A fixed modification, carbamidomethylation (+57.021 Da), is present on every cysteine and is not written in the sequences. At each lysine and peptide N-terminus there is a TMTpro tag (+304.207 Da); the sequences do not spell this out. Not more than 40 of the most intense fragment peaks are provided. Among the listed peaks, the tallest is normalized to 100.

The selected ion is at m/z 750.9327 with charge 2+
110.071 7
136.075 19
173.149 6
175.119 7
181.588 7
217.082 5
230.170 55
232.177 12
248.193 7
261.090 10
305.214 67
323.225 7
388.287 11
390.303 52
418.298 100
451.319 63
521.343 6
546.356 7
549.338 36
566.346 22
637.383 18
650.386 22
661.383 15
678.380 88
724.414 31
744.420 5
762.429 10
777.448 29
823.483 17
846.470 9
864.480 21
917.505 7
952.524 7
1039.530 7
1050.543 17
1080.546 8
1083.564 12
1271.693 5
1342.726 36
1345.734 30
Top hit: LMEVSADK
Estimated probability: 99%
Chemical formula: C53[13C]14H115N11[15N]4O20S; Theoretical neutral mass: 1499.8515 Da; Error: -0.4 ppm; Share of listed intensity explained: 70%; Cleavages seen: 7 of 7; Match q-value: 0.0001; Organism: Mus musculus; Order taken from the database: none
Peak labels:
261.090  internal ME
305.214  intact tag
390.303  a(1)
418.298  b(1)
451.319  y(1)
521.343  a(2)
549.338  b(2)
566.346  y(2)
637.383  y(3)
650.386  a(3)
678.380  b(3)
724.414  y(4)
777.448  b(4)
823.483  y(5)
846.470  b(5)-18
864.480  b(5)
917.505  b(6)-18
952.524  y(6)
1050.543  b(7)
1083.564  y(7)

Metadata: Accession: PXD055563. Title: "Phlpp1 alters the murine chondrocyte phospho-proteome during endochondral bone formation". Taxon: Mus musculus. Experimental condition: material: chondrocytes; extract: total protein (unenriched); fraction: 07. Protease used: trypsin. The instrument used was Orbitrap Fusion Lumos.